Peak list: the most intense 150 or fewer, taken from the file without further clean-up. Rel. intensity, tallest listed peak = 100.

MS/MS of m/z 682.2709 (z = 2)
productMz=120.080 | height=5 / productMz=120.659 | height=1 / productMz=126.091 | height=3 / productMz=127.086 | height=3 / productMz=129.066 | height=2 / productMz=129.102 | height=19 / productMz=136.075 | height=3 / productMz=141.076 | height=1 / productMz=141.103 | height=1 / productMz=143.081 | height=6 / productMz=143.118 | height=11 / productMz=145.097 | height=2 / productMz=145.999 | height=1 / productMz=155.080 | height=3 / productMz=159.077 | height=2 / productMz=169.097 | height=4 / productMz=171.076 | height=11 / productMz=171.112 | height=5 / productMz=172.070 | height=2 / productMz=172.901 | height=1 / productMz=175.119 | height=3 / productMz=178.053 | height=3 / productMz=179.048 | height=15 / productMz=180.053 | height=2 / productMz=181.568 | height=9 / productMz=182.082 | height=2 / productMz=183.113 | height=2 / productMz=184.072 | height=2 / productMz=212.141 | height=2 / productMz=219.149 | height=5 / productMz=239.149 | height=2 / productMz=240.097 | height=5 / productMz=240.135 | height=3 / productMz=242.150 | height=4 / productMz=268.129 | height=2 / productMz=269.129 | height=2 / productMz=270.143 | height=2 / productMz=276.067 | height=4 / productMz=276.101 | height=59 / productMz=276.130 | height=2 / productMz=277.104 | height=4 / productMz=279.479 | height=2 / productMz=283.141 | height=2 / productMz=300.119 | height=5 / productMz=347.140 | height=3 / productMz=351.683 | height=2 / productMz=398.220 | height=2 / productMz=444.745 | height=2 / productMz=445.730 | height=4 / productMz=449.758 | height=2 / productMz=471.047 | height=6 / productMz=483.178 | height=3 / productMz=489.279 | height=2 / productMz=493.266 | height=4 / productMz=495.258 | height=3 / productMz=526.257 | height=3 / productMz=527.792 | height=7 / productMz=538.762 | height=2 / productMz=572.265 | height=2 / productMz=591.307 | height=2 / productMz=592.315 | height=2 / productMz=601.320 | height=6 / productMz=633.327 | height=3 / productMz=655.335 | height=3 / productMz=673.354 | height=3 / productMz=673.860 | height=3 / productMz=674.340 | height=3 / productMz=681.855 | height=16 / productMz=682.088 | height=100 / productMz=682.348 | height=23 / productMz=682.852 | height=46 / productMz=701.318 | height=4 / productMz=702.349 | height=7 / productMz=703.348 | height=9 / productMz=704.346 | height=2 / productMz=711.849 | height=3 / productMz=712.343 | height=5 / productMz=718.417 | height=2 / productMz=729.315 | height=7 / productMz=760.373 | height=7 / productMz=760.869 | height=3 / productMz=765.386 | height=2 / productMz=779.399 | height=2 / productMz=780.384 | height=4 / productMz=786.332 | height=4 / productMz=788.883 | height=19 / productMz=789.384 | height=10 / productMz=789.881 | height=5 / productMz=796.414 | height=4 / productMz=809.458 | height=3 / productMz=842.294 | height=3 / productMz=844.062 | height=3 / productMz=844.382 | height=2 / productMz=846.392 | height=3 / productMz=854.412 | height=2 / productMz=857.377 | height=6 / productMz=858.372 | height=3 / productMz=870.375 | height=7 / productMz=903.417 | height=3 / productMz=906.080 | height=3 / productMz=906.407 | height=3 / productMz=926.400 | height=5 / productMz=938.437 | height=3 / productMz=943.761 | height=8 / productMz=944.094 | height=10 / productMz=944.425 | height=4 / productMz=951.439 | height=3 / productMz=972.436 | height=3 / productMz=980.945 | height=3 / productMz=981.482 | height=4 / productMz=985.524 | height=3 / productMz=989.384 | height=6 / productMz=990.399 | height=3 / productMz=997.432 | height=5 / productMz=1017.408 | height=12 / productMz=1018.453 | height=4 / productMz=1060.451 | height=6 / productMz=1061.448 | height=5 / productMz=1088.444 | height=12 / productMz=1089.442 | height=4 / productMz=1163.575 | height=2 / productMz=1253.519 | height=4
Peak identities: 120.08 = Imm-F; 179.05 = y1; 180.05 = y1 isotope; 219.15 = a2; 276.10 = y2; 277.10 = y2 isotope; 347.14 = y3; 483.18 = int QC(+57.02)GH; 701.32 = a6; 729.32 = b6; 786.33 = b7; 857.38 = b8; 1017.41 = b9; 1060.45 = a10; 1061.45 = a10 isotope; 1088.44 = b10; 1089.44 = b10 isotope
Plausible peptides:
* VFQC(+57.02)GHGAC(+57.02)APC(+57.02) (high)
Elemental formula: C55H82N18O17S3; Calculated mass: 1362.5267 Da; Precursor mass error: +0.4 ppm; Protein: E3 ubiquitin-protein ligase MIB2 (MIB2, Q96AX9); Residues: 922-933; Species: Homo sapiens; Observed mass: 1362.527 Da; Residues the ladder does not order: V1-H6

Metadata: The sample originates from Homo sapiens. The sample was digested using chymotrypsin. Measured on Orbitrap Eclipse (HCD).